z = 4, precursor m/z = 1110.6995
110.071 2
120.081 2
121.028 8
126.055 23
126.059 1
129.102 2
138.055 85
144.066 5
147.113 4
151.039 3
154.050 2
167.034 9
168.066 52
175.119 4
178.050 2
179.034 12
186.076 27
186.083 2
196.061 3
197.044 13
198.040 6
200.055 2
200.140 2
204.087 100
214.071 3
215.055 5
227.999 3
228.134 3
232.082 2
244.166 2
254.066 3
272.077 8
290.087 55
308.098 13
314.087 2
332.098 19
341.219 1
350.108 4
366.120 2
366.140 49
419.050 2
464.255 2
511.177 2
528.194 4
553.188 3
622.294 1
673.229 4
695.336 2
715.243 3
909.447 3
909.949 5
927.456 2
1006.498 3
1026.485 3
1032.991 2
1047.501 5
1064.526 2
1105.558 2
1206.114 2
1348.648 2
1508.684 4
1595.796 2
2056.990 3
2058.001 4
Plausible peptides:
1. NLINDYVSNQTQGM[Oxidation]IK, glycosylated (about 2586 Da of glycan, composition uncertain) (90%)
Neutral mass: 4438.769 Da
Fragment annotation: 129.102 y1-H2O+; 138.055 HexNAc fragment; 144.066 HexNAc fragment; 147.113 y1+; 168.066 HexNAc-2H2O; 186.076 HexNAc-H2O; 200.140 a2+; 204.087 HexNAc; 228.134 b2+; 290.087 NeuGc-H2O; 308.098 NeuGc; 341.219 b3+; 366.140 HexHexNAc; 464.255 y4+; 528.194 Hex2HexNAc; 927.456 Y0++; 2056.990 Y1+; 2058.001 Y1+ M+1

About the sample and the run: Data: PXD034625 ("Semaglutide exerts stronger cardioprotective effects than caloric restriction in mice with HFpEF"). Sample: Mus musculus. Recorded for this sample: material: blood plasma. The digestion used trypsin. Fragmentation: HCD.